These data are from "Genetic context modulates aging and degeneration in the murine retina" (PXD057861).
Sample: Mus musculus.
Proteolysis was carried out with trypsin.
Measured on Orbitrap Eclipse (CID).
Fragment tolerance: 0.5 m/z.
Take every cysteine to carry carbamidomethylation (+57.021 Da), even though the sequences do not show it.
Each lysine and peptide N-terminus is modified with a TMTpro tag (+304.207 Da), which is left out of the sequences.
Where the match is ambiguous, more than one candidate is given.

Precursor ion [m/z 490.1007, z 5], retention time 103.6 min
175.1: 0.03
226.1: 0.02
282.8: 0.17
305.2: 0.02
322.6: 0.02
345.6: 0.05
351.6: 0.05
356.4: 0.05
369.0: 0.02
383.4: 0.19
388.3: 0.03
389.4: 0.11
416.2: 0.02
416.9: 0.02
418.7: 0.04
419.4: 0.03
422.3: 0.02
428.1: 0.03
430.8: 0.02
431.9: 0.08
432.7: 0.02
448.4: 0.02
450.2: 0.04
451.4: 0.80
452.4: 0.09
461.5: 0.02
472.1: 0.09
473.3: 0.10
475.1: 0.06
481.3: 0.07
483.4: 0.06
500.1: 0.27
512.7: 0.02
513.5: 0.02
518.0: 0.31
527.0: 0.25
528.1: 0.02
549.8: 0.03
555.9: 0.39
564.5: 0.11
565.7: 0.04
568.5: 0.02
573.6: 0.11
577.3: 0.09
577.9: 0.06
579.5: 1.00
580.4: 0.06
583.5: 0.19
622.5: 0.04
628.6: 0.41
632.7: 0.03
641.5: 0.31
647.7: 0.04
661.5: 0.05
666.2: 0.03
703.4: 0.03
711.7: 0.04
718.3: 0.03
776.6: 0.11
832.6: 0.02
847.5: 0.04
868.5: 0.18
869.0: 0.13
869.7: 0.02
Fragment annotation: y1 +K = 451.4, y2 +L = 564.5, y2^2 = 282.8, y7^2 = 577.3, y8^2 +Q = 641.5, b3^2 +KVE = 483.4, b4^2 +S = 527.0, b5^2 +L = 583.5, b6^2 +Q = 647.7, b8^2 +EE = 776.6, b10^2 +IA = 868.5, y1 13C = 452.4, y2 13C = 565.7
Top candidate: KVESLQEEIAFLK
Probability: 99%
Modifications: only the fixed ones; Monoisotopic mass: 2445.4664 Da; Intensity explained: 36%; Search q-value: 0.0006; Species: Mus musculus; Observed mass: 2445.467 Da